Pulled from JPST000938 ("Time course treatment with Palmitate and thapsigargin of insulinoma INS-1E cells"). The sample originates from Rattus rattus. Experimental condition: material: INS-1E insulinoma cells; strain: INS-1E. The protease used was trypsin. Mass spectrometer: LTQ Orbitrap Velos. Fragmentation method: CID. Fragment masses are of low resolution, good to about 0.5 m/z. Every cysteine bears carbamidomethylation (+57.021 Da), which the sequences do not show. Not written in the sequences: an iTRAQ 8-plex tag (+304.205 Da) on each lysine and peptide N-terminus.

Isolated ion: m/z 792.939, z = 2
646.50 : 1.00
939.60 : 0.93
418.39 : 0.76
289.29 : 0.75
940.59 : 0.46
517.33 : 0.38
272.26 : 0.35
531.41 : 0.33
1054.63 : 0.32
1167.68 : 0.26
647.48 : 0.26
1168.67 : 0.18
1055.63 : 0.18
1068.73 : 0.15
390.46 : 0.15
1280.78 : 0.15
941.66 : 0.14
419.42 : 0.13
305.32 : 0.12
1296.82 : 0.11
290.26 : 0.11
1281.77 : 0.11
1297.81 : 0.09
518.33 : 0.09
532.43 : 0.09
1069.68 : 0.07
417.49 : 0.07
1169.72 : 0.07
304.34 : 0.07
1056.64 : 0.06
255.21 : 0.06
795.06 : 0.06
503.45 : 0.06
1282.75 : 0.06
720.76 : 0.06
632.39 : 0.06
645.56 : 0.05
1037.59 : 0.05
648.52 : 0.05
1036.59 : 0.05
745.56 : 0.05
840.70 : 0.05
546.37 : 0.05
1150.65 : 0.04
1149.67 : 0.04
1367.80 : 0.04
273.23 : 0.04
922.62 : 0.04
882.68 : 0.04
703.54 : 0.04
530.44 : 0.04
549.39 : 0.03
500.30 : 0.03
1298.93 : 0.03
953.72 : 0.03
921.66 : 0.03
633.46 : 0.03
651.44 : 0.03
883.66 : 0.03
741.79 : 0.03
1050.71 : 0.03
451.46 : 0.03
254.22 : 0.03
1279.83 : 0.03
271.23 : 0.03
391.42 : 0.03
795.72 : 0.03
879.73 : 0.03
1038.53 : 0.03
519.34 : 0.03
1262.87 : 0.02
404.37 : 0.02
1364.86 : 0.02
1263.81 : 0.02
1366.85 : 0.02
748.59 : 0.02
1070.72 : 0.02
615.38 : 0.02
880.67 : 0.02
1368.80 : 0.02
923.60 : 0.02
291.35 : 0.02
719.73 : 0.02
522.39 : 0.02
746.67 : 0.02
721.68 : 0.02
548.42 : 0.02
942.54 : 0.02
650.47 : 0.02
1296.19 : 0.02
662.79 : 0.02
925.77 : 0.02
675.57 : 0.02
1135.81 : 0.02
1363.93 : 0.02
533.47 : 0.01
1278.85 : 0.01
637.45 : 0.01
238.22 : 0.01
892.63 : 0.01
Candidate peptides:
1. IIN[+0.9840]GHLDLDNR [highly likely]
Modifications: deamidation on N3
Chemical formula: C61[13C]7H113N20[15N]O22
Monoisotopic mass: 1583.8574 Da
Explained intensity: 78%
Bond coverage: 9 of 10
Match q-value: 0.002
Source protein: E3 UFM1-protein ligase 1 (Ufl1, B2GV24)
Identified fragments: y2 (289.29), y3 (404.37), y4 (517.33), y5 (632.39), y6 (745.56), y7 (882.68), y8 (939.60), y9 (1054.63), y10 (1167.68), b1 (418.39), b2 (531.41), b3 (646.50), b4 (703.54), b5 (840.70), b6 (953.72), b7 (1068.73), b9 (1296.82), y2-H2O (271.23), y2-NH3 (272.26), y4-NH3 (500.30), y5-NH3 (615.38), y8-NH3 (922.62), y9-H2O (1036.59), y9-NH3 (1037.59), y10-H2O (1149.67), y10-NH3 (1150.65), b7-H2O (1050.71), b9-NH3 (1279.83), a1 (390.46), a2 (503.45), b1 M+1 (419.42), y4 M+1 (518.33), b2 M+1 (532.43), y5 M+1 (633.46), b3 M+1 (647.48), y6 M+1 (746.67), y7 M+1 (883.66), y8-NH3 M+1 (923.60), y8 M+1 (940.59), y9-NH3 M+1 (1038.53), y9 M+1 (1055.63), b7 M+1 (1069.68), y10 M+1 (1168.67), b9 M+1 (1297.81)